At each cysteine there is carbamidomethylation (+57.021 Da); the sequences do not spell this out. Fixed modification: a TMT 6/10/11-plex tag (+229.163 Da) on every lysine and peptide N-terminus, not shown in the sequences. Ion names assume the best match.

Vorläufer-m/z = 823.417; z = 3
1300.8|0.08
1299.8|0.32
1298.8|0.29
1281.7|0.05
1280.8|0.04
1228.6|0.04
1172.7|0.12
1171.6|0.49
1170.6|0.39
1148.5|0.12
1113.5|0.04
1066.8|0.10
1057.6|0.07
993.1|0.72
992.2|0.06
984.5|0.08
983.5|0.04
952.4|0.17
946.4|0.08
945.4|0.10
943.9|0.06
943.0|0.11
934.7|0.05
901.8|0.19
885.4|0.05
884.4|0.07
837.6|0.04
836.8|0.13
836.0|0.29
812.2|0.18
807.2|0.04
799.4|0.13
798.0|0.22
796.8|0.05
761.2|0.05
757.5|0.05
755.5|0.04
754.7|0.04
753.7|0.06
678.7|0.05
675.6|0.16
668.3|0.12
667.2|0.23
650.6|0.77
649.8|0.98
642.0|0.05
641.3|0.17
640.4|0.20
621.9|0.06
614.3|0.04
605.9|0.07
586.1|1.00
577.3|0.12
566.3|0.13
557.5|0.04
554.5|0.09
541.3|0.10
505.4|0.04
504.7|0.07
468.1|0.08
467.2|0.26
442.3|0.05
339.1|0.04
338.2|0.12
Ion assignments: y2+ at 338.2, y3+ at 467.2, y4+ at 566.3, y5+ at 667.2, y7+ at 945.4, y9+ at 1170.6, y9++ at 586.1, b2+ at 442.3, b3+ at 541.3, b4+ at 640.4, b5+ at 755.5, b6+ at 884.4, b8+ at 1113.5, b9++ at 614.3, b10+ at 1298.8, b10++ at 649.8, b13++ at 836.0, b14++ at 901.8, b15++ at 952.4, b15-H2O++ at 943.0, y3+ M+1 at 468.1, y5+ M+1 at 668.3, b6+ M+1 at 885.4
Sequences that fit:
#1 VIVVDENDNAPQFMTVEYR [very strong]
PTMs: only the fixed ones; Calculated mass: 2467.2256 Da; Explained intensity: 49%; Bond coverage: 14 of 18; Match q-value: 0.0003; Source protein: Protocadherin Fat 3 (FAT3, Q8TDW7); Protein positions: 2588-2606; Order not shown by the fragments: V1-I2, N7-D8, P11-Q12, Y18-R19

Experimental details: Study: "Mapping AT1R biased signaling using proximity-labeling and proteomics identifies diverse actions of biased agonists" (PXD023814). Sample: Homo sapiens. Conditions of this sample: material: cells (streptavidin-enriched proximity-labeled proteins); genotype: doxycycline-inducible AT1R-APEX overexpression; extract: biotin-streptavidin enrichment; method: TMT multiplexed labeling, Orbitrap. Proteolytic enzyme: trypsin. The peptide ions were fragmented by CID. Fragment tolerance: 0.5 m/z.